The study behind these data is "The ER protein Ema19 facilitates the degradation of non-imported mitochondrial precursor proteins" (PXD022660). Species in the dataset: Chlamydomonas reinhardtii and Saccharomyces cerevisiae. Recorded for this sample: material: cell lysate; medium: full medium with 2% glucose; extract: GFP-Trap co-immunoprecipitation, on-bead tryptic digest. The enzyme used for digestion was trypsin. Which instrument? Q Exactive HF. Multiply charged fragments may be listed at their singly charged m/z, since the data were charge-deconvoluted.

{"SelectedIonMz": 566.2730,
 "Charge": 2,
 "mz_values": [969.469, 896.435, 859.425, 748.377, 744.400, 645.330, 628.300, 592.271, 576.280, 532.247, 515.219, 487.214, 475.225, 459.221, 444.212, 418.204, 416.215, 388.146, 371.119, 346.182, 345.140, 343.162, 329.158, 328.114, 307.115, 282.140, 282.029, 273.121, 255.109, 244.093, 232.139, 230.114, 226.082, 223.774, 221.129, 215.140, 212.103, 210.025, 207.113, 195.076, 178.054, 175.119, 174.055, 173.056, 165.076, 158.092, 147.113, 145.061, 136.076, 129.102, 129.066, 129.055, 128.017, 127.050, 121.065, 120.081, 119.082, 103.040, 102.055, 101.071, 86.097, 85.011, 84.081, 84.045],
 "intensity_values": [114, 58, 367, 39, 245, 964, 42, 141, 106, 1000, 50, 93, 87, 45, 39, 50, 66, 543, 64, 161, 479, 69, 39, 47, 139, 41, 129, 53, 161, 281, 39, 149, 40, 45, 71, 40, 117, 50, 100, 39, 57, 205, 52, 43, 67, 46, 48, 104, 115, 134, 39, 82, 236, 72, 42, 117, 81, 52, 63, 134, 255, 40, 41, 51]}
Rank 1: (+43.01)-TQDVLGENGR - 90%
Calculated mass: 1130.5316 Da | Explained intensity: 62% | Backbone bonds with an ion: 9 of 9 | Species: Saccharomyces cerevisiae | Order not fixed by the main ion series: none
Interpreted peaks:
84.05  immonium E-H2O
86.10  immonium L/I
101.07  immonium Q
102.06  immonium E
145.06  b1
158.09  y1-NH3
175.12  y1
232.14  y2
244.09  int. QD
255.11  b2-H2O
273.12  b2
329.16  y3-NH3
343.16  int. QDV
346.18  y3
371.12  b3-NH3
388.15  b3
459.22  a4
475.23  y4
487.21  b4
515.22  y5-NH3
532.25  y5
628.30  y6-NH3
645.33  y6
744.40  y7
859.43  y8
969.47  y9-H2O